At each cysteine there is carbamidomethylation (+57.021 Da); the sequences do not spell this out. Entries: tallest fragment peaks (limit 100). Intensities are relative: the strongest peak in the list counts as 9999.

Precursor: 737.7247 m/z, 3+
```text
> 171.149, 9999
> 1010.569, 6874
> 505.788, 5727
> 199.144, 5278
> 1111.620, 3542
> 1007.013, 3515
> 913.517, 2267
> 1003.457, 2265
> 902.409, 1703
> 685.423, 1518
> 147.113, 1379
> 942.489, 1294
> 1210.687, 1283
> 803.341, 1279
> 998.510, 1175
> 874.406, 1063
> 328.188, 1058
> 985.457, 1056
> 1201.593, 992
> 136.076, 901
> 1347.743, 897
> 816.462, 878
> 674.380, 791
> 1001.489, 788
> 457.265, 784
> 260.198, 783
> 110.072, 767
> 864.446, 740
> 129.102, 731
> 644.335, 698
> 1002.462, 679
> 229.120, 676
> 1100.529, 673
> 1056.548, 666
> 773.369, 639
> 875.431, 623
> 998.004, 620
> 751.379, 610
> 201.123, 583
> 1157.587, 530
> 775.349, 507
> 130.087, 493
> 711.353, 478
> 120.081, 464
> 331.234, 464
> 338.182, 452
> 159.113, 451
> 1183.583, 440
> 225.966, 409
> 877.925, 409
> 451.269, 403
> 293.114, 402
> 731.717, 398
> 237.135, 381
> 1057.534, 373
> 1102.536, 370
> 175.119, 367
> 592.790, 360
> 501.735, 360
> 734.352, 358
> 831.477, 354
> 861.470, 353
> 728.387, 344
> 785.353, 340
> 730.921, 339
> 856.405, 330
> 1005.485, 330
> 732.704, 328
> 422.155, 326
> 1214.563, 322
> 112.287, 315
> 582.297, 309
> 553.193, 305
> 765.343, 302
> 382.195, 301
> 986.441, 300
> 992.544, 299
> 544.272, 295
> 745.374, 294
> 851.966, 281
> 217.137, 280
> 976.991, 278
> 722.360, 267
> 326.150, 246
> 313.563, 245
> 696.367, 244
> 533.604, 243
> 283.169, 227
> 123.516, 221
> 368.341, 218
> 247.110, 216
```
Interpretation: VVEYEMLHVTPPMGPSLAIK
Assignment confidence: 0.99
Modified residues: none
Error: +2.0 ppm
Matched intensity: 70%
Observed mass: 2210.152 Da
Residues whose order the peaks leave open: Y4-M6, G14-L17
Annotated peaks: 147.113 y(1), 260.198 y(2), 331.234 y(3), 685.423 y(7), 816.462 y(8), 913.517 y(9), 457.265 y(9)^2, 1010.569 y(10), 505.788 y(10)^2, 1111.620 y(11), 1210.687 y(12), 1347.743 y(13), 674.380 y(13)^2, 730.921 y(14)^2, 942.489 y(17)^2, 1007.013 y(18)^2, 1056.548 y(19)^2, 199.144 b(2), 328.188 b(3), 1201.593 b(10), 129.102 y(1)-18, 130.087 y(1)-17, 998.004 y(18)-18^2, 998.510 y(18)-17^2, 1183.583 b(10)-18, 875.431 b(16)-18^2, 171.149 a(2), 731.717 precursor-18^3, 201.123 internal VT, 229.120 internal VE, 237.135 internal HV, 293.114 internal EY, 338.182 internal HVT, 422.155 internal EYE, 451.269 internal LHVT, 553.193 internal EYEM, 110.072 imm. H, 136.076 imm. Y

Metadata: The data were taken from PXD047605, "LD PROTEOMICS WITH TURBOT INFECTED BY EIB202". Sample: Scophthalmus maximus. Turbot were injected intraperitoneally with PBS, live Edwardsiella piscicida EIB202, or inactivated EIB202 to test how immune stimulation changes the liver lipid droplet proteome. Liver lipid droplets were isolated 48 hours after injection and analysed by label-free quantitative proteomics. The sample: material: liver lipid droplets; time: 48 hours post-injection; treatment: PBS injection (control). Digestion enzyme: trypsin. Instrument: Q Exactive HF; fragmentation: HCD.